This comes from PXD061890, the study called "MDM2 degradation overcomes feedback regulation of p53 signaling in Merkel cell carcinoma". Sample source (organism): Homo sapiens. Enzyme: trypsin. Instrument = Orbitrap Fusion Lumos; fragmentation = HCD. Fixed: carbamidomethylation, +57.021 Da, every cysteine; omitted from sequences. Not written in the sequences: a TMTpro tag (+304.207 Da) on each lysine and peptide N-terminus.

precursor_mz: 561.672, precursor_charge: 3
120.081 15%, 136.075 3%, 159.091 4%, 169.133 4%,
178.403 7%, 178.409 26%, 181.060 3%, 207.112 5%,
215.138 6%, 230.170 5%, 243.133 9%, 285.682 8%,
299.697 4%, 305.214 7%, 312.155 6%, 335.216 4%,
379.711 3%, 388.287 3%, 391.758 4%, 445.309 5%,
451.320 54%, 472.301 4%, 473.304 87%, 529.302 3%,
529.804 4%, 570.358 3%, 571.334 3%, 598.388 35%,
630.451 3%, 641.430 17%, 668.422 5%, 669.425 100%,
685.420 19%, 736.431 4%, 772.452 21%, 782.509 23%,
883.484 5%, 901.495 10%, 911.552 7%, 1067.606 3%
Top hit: PAPVLESSFK
Assignment confidence: secure
Molecular formula: C66[13C]14H129N13[15N]4O21; Share of listed intensity explained: 79%; Bonds covered: 8 of 9; Protein match: AP-3 complex subunit beta-2 (AP3B2, Q13367); Position in protein: 608-617; Organism: Homo sapiens; Neutral mass: 1681.994 Da
Marked peaks: y(1) 451.320, y(2) 598.388, y(2)²⁺ 299.697, y(3) 685.420, y(4) 772.452, y(5) 901.495, b(2) 473.304, b(3) 570.358, b(4) 669.425, b(5) 782.509, b(6) 911.552, y(5)-H2O 883.484, b(8)-H2O 1067.606, a(2) 445.309, a(4) 641.430, int. LE-CO 215.138, int. LE 243.133, immonium F 120.081, whole tag 305.214